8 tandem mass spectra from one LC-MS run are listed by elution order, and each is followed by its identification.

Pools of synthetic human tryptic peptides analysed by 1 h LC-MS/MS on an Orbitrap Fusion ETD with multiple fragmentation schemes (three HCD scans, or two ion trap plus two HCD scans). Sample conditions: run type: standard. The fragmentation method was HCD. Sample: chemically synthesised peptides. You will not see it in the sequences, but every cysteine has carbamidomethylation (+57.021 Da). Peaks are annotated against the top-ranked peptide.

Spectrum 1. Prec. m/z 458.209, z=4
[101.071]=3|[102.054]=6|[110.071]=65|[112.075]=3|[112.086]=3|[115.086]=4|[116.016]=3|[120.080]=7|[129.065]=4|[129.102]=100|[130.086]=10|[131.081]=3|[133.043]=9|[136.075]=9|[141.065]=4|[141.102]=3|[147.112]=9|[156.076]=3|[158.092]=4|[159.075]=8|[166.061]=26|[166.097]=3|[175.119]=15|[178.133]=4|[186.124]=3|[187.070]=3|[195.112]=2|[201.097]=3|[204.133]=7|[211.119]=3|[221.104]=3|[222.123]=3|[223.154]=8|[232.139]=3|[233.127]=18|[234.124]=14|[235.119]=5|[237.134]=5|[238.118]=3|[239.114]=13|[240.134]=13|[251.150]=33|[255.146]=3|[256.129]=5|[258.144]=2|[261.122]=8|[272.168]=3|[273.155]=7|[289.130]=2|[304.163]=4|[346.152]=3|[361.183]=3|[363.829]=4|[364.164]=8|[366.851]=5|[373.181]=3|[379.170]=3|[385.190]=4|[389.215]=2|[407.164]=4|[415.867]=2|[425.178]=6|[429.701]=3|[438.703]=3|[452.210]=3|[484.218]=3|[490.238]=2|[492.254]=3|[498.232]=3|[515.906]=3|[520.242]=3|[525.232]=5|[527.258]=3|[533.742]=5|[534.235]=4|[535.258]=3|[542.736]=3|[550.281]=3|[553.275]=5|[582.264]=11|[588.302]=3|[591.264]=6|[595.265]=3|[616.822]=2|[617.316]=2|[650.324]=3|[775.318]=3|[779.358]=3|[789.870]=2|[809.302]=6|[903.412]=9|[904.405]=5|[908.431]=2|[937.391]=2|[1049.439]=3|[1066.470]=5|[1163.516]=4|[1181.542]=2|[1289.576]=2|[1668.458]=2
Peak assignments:
102.05  E immonium
110.07  H immonium
129.10  y1-H2O+
130.09  y1-NH3+
133.04  C(cam) immonium
136.08  Y immonium
147.11  y1+
186.12  y2-H2O+
204.13  y2+
211.12  a2+
221.10  b2-H2O+
239.11  b2+
346.15  y3-H2O+
364.16  y3+
582.26  y9++
1163.52  y9+
Putative peptide: THNGEKPYECHLCGK [0.90]
Mods: only the fixed ones
Explained intensity: 39%
Observed mass: 1828.807 Da

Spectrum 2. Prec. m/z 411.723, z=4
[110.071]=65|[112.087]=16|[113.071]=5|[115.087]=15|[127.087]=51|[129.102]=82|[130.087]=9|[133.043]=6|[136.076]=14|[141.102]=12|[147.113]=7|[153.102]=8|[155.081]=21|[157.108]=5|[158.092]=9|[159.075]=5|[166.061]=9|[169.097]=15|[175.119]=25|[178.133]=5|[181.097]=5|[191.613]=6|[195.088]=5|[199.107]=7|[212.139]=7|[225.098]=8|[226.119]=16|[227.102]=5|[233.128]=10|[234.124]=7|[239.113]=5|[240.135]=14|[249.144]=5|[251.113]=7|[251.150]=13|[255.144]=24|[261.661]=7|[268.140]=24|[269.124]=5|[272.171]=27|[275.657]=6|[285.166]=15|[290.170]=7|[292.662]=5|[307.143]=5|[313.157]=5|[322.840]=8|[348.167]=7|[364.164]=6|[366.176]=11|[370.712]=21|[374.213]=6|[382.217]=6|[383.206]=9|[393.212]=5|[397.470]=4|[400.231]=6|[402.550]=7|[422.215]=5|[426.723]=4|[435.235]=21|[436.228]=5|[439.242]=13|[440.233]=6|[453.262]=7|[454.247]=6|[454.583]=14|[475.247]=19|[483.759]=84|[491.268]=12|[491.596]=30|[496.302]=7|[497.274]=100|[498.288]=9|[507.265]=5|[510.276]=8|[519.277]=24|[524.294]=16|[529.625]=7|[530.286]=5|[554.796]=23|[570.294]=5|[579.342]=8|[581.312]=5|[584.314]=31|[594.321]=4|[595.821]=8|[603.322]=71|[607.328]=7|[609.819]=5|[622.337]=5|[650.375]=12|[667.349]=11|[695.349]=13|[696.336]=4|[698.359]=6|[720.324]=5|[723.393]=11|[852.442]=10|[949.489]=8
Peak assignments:
112.09  R-NH3 immonium
127.09  a2+
141.10  internal PA-CO
155.08  b2+
157.11  y1-H2O+
158.09  y1-NH3+
169.10  internal PA
175.12  y1+
199.11  internal PE-CO
226.12  internal PQ
227.10  internal PE
240.14  internal PAA
249.14  y4++
255.14  a3+
272.17  y2+
285.17  internal QR
292.66  y5++
322.84  y8+++
370.71  y6++
382.22  y3-H2O+
383.21  b11+++
397.47  y14++++
400.23  y3+
402.55  y11+++
422.22  b4-NH3+
426.72  y7-NH3++
435.24  y7++
439.24  b4+
454.58  y12+++
475.25  y8-NH3++
483.76  y8++
510.28  y9-H2O++
519.28  y9++
529.63  y14+++
554.80  y10++
584.31  y5+
594.32  y11-H2O++
603.32  y11++
607.33  b6+
695.35  internal PERSPQ
723.39  y6-NH3+
852.44  y7-NH3+
949.49  y8-NH3+
Putative peptide: GPQRPAAPERSPQPR [0.99]
Mods: none
Explained intensity: 51%
Observed mass: 1642.863 Da

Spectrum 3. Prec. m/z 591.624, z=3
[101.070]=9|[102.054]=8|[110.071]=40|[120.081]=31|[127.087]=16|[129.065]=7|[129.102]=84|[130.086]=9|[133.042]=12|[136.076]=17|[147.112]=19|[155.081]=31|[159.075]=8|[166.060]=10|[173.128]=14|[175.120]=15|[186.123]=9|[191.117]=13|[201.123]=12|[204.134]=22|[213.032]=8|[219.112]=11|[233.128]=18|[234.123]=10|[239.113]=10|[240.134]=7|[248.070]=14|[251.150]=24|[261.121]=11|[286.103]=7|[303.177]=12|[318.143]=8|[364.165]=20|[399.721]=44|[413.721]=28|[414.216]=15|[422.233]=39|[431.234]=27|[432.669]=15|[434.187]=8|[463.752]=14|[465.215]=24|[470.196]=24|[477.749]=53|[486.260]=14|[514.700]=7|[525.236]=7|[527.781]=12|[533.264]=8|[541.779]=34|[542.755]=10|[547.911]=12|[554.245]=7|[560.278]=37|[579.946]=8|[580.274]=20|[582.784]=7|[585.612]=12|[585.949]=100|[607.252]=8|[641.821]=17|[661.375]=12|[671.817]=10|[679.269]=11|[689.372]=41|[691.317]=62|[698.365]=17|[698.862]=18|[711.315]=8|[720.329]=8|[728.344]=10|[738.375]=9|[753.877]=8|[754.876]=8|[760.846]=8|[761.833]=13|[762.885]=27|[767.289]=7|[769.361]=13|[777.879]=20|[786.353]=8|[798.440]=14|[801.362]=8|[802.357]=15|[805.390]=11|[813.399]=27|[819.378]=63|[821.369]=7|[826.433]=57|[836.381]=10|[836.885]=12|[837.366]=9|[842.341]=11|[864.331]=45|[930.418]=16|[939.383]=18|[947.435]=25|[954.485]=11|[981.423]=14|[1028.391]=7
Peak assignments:
101.07  Q immonium
102.05  E immonium
110.07  H immonium
120.08  F immonium
129.07  internal GA
175.12  y1+
191.12  a2+
219.11  b2+
303.18  y3+
413.72  b7++
431.23  y4+
465.22  y8-H2O++
477.75  b8++
533.26  b9-NH3++
541.78  b9++
542.76  y9++
560.28  y5+
585.61  precursor-H2O+++
585.95  precursor-NH3+++
661.38  a6+
671.82  b11++
689.37  b6+
691.32  y6+
728.34  y12++
769.36  y13-NH3++
777.88  y13++
798.44  a7+
801.36  y7-H2O+
802.36  y7-NH3+
813.40  y14++
819.38  y7+
826.43  b7+
930.42  y8-NH3+
947.44  y8+
954.49  b8+
Putative peptide: FAVRSQHQQMEQGAR [0.99]
Mods: none
Explained intensity: 48%
Observed mass: 1771.850 Da

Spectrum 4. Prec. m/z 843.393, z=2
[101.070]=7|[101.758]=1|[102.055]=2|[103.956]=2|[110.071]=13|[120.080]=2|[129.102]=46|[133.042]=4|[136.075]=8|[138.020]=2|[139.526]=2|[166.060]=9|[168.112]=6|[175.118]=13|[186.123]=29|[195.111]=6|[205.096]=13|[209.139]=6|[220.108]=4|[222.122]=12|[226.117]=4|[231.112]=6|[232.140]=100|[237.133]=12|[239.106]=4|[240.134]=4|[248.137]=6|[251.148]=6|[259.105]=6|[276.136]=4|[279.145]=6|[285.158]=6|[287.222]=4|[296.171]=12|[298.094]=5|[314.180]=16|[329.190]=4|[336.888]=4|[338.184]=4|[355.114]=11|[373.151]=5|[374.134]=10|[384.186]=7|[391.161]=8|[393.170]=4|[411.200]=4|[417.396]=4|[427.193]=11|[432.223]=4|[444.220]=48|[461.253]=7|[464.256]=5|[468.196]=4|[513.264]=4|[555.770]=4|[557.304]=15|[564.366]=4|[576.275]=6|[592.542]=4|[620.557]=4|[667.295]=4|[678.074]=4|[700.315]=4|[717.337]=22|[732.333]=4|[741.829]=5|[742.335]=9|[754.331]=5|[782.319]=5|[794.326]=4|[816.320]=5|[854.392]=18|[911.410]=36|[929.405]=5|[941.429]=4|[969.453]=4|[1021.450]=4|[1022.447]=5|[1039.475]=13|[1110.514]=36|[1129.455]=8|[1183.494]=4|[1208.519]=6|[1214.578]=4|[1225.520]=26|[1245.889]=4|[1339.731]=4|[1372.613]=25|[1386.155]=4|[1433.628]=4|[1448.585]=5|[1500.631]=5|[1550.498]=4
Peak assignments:
101.07  Q immonium
110.07  H immonium
120.08  F immonium
133.04  C(cam) immonium
168.11  b2-H2O+
175.12  y1+
186.12  b2+
232.14  y2+
276.14  internal QF
296.17  b3-H2O+
298.09  internal HC
314.18  b3+
391.16  internal QFD
427.19  y4-NH3+
444.22  y4+
461.25  b4+
555.77  y10++
557.30  y5+
576.28  b5+
700.32  y6-NH3+
717.34  y6+
741.83  y13-H2O++
742.34  y13-NH3++
854.39  y7+
911.41  y8+
969.45  b9+
1021.45  y9-H2O+
1022.45  y9-NH3+
1039.48  y9+
1110.51  y10+
1208.52  y11-NH3+
1225.52  y11+
1372.61  y12+
Putative peptide: GKQFDAQGHCLPDGR [0.99]
Mods: only the fixed ones
Explained intensity: 60%
Observed mass: 1684.771 Da

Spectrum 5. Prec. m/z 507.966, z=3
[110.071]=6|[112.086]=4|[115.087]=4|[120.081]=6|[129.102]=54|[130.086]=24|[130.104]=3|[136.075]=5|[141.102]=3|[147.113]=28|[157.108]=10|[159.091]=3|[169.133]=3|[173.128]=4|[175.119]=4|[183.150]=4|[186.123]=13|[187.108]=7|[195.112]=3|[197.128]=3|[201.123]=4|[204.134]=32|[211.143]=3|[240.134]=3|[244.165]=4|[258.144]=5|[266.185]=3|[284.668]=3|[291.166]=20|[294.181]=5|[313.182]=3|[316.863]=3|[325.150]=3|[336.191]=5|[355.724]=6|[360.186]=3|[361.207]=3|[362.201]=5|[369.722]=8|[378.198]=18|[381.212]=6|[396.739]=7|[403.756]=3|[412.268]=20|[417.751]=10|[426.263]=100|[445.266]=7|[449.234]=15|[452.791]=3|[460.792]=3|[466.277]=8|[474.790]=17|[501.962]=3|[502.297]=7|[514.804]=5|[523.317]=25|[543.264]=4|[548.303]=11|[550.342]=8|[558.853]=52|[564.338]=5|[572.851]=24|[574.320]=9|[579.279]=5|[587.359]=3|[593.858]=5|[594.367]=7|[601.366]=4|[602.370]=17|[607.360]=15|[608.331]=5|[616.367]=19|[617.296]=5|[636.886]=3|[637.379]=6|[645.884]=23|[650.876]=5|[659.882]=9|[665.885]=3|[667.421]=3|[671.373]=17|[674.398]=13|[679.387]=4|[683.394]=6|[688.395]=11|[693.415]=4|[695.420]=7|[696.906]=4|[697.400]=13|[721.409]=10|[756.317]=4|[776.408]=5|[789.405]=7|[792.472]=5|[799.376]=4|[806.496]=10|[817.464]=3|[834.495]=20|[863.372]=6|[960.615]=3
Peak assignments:
112.09  R-NH3 immonium
129.10  y1-H2O+
130.09  y1-NH3+
130.10  y1-H2O+ isotope
147.11  y1+
169.13  internal PV-CO
183.15  internal LP-CO
186.12  y2-H2O+
187.11  y2-NH3+
195.11  internal PP
197.13  internal PV
204.13  y2+
211.14  internal LP
284.67  b5++
291.17  y3+
294.18  internal PPV
313.18  b6++
336.19  y7++
360.19  y4-H2O+
361.21  b7-NH3++
369.72  b7++
378.20  y4+
381.21  internal PPVS
417.75  b8-NH3++
426.26  b8++
466.28  b9-NH3++
474.79  b9++
501.96  precursor-H2O+++
514.80  b10-NH3++
523.32  b10++
564.34  b11-NH3++
572.85  b11++
574.32  y6+
607.36  b12-H2O++
608.33  b6-NH3+
616.37  b12++
650.88  b13-H2O++
659.88  b13++
671.37  y7+
679.39  b14-H2O++
683.39  y14++
688.40  b14++
721.41  b7-NH3+
834.50  b8-NH3+
Putative peptide: RPGTRGLLPPVSSGK [0.99]
Mods: none
Explained intensity: 60%
Observed mass: 1520.876 Da

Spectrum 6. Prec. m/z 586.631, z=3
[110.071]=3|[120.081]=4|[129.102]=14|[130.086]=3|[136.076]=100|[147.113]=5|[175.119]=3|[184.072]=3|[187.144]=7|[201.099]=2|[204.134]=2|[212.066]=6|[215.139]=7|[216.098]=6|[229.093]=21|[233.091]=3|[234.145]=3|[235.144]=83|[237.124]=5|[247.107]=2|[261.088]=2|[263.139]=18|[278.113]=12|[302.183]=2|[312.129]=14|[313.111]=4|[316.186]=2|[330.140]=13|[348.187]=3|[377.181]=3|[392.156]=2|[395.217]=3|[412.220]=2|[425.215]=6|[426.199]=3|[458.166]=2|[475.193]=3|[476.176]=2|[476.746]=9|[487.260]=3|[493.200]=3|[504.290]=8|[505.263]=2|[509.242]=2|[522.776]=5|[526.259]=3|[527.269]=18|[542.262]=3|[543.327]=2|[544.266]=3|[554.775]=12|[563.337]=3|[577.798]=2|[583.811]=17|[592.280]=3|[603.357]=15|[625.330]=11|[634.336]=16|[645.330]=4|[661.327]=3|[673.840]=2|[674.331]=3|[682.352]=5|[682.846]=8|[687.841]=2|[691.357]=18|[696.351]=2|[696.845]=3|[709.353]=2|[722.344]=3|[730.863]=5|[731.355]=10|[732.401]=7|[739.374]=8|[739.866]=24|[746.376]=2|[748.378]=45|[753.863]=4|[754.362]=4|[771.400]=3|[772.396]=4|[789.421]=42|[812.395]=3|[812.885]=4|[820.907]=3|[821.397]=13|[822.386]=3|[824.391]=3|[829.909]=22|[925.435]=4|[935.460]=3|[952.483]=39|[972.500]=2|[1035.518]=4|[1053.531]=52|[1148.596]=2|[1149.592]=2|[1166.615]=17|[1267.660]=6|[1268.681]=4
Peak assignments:
129.10  y1-H2O+
130.09  y1-NH3+
136.08  Y immonium
147.11  y1+
187.14  internal TL-CO
201.10  internal NN-CO
215.14  internal TL
216.10  internal NT
229.09  internal NN
234.15  y2+
235.14  a2+
263.14  b2+
278.11  internal YN
302.18  y5++
312.13  internal NNT-H2O
316.19  internal TLT
330.14  internal NNT
348.19  y3+
377.18  b3+
392.16  internal YNN
395.22  y7++
476.75  y8++
487.26  y4-NH3+
493.20  internal YNNT
504.29  y4+
527.27  y9++
583.81  y10++
603.36  y5+
625.33  y11-H2O++
634.34  y11++
682.35  y12-H2O++
682.85  y12-NH3++
691.36  y12++
696.85  b12-H2O++
732.40  y6+
739.37  y13-H2O++
739.87  y13-NH3++
748.38  y13++
753.86  b13-H2O++
754.36  b13-NH3++
772.40  y7-NH3+
789.42  y7+
820.91  y14-H2O++
821.40  y14-NH3++
829.91  y14++
935.46  y8-NH3+
952.48  y8+
1035.52  y9-H2O+
1053.53  y9+
1148.60  y10-H2O+
1149.59  y10-NH3+
1166.62  y10+
1267.66  y11+
Putative peptide: VYNNTLTYGEVRNSK [0.99]
Mods: none
Explained intensity: 82%
Observed mass: 1756.871 Da

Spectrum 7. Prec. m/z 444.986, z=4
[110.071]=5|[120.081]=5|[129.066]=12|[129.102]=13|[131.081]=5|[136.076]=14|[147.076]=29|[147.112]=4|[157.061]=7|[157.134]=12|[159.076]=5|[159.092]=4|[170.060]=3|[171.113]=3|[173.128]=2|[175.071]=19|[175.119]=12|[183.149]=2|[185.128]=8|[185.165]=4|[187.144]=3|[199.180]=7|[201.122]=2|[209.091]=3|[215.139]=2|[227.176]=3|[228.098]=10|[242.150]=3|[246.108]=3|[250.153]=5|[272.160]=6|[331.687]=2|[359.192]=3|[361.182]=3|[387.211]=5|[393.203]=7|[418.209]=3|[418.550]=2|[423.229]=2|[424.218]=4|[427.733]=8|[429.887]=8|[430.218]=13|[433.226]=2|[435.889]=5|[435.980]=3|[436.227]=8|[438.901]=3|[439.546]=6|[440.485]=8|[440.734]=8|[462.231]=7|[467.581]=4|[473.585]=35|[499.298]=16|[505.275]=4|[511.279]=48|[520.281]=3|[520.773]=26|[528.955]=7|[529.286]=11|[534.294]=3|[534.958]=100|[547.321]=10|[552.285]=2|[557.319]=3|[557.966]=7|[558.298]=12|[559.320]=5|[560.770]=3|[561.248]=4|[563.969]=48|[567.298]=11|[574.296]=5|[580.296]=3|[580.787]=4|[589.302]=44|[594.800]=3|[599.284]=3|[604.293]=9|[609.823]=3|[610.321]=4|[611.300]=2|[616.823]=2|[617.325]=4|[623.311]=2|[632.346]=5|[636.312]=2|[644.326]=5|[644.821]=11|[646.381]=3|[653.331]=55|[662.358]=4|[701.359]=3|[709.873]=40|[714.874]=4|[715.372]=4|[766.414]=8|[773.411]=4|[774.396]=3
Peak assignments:
110.07  H immonium
131.08  internal SA-CO
147.08  a2+
157.06  b2-H2O+
157.13  internal AL-CO
159.08  internal SA
159.09  W immonium
175.07  b2+
175.12  y1+
185.13  internal AL
199.18  internal LI-CO
227.18  internal LI
228.10  b3-H2O+
242.15  internal IQ
246.11  b3+
272.16  internal SAL
359.19  b4+
361.18  y3+
393.20  y9+++
423.23  y14++++
427.73  y7++
435.89  y10+++
440.49  precursor-H2O++++
440.73  precursor-NH3++++
462.23  y4+
473.59  y11+++
511.28  y12+++
520.77  y8++
534.96  y13+++
563.97  y14+++
580.30  y9-H2O++
580.79  y9-NH3++
589.30  y9++
599.28  y5+
644.33  y10-H2O++
644.82  y10-NH3++
653.33  y10++
701.36  y11-NH3++
709.87  y11++
766.41  y12++
Putative peptide: SSALIQHWRVHTGER [0.99]
Mods: none
Explained intensity: 67%
Observed mass: 1775.915 Da

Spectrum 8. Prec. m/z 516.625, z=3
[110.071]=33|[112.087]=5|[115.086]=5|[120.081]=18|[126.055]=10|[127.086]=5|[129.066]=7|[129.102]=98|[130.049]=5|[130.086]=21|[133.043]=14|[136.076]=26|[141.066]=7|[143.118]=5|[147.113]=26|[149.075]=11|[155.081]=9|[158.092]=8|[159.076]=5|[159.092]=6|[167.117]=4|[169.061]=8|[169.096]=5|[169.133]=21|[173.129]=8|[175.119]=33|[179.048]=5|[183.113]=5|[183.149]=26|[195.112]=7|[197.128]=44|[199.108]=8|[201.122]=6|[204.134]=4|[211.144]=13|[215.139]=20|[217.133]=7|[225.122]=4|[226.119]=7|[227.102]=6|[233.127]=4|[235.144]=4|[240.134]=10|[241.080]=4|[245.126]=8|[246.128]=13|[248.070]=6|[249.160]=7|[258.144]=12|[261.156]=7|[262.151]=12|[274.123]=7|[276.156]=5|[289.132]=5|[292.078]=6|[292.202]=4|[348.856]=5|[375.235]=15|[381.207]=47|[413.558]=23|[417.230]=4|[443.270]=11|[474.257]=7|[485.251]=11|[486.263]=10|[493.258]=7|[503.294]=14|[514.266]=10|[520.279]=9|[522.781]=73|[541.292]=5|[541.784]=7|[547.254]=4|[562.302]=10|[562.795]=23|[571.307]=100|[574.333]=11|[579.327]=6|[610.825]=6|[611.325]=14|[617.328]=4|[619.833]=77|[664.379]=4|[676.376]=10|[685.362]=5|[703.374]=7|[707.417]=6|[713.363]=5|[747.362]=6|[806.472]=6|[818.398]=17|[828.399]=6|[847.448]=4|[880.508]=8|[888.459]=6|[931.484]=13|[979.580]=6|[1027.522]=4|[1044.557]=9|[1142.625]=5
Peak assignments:
112.09  R-NH3 immonium
158.09  y1-NH3+
169.13  a2+
175.12  y1+
197.13  b2+
245.13  y2-NH3+
262.15  y2+
292.20  b3-H2O+
413.56  y12+++
417.23  y8++
474.26  y9++
514.27  y10-NH3++
522.78  y10++
562.30  y11-H2O++
562.80  y11-NH3++
571.31  y11++
610.83  y12-H2O++
611.33  y12-NH3++
619.83  y12++
676.38  y13++
1027.52  y10-NH3+
1044.56  y10+
Putative peptide: VPLPPPNGASSLRSR [0.99]
Mods: none
Explained intensity: 38%
Observed mass: 1546.853 Da